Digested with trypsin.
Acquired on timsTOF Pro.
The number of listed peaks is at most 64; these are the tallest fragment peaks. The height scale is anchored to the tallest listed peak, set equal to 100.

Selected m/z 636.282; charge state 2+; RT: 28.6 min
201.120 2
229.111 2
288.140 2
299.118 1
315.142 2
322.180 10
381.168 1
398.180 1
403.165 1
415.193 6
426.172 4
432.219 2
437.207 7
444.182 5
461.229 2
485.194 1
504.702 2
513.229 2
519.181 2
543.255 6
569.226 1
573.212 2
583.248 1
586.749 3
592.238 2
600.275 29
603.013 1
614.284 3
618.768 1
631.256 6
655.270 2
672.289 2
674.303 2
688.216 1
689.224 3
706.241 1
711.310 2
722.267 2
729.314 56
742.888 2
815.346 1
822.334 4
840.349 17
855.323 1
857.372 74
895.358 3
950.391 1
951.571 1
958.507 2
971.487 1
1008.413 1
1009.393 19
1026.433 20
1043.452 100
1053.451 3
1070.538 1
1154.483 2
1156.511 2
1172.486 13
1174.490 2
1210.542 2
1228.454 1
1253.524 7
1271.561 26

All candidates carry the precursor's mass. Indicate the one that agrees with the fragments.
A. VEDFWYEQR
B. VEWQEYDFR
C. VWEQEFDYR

Option B, VEWQEYDFR.

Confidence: almost certain, 99%
Ion assignments: 322.18 y2, 437.21 y3, 600.28 y4, 729.31 y5, 857.37 y6, 1043.45 y7, 1172.49 y8, 586.75 y8^2+, 415.19 b3, 543.26 b4, 672.29 b5, 950.39 b7, 583.25 y4-NH3, 711.31 y5-H2O, 840.35 y6-NH3, 1026.43 y7-NH3, 513.23 y7-H2O^2+, 1154.48 y8-H2O, 655.27 b5-NH3, 201.12 a2, 1271.56 precursor, 315.14 int. WQ, 426.17 int. EWQ-H2O, 444.18 int. EWQ